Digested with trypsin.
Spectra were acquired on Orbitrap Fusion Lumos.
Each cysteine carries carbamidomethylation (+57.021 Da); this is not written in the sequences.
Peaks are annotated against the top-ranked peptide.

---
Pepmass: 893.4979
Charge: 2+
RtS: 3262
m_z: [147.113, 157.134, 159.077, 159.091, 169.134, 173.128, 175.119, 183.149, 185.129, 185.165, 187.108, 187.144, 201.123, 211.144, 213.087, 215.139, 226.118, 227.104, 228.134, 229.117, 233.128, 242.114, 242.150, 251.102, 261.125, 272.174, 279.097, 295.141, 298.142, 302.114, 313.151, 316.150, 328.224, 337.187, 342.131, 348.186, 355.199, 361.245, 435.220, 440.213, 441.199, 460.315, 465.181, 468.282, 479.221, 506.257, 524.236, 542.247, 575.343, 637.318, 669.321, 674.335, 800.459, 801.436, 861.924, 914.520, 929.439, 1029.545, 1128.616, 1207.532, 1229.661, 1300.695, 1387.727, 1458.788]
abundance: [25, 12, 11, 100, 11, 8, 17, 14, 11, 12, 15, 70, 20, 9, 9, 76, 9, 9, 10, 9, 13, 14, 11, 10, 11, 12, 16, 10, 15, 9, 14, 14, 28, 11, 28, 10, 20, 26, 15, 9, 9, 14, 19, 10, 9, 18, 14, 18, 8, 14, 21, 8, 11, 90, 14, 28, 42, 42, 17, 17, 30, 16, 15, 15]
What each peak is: 147.113 -> y1 | 361.245 -> y3 | 460.315 -> y4 | 575.343 -> y5 | 801.436 -> y7 | 914.520 -> y8 | 1029.545 -> y9 | 1128.616 -> y10 | 1229.661 -> y11 | 1300.695 -> y12 | 1387.727 -> y13 | 1458.788 -> y14 | 215.139 -> b2 | 328.224 -> b3 | 468.282 -> b5-H2O | 187.144 -> a2 | 157.134 -> internal-LA-CO | 159.077 -> internal-AS | 173.128 -> internal-TV-CO | 183.149 -> internal-IP-CO | 185.129 -> internal-LA | 201.123 -> internal-TV | 211.144 -> internal-IP | 227.104 -> internal-PE | 229.117 -> internal-DI | 298.142 -> internal-TVD-H2O | 316.150 -> internal-TVD | 342.131 -> internal-PEN[+0.9840] | 441.199 -> internal-PEN[+0.9840]V | 542.247 -> internal-PEN[+0.9840]VT
Peptide matches:
1) TILASATVDIPEN[+0.9840]VTIK (confidence 0.99)
Molecular formula: C79H136N18O28
Error: +2.3 ppm
Share of listed intensity explained: 56%
Cleavages seen: 13 of 16
Residues the ladder does not order: T1-I2, P11-E12, T15-I16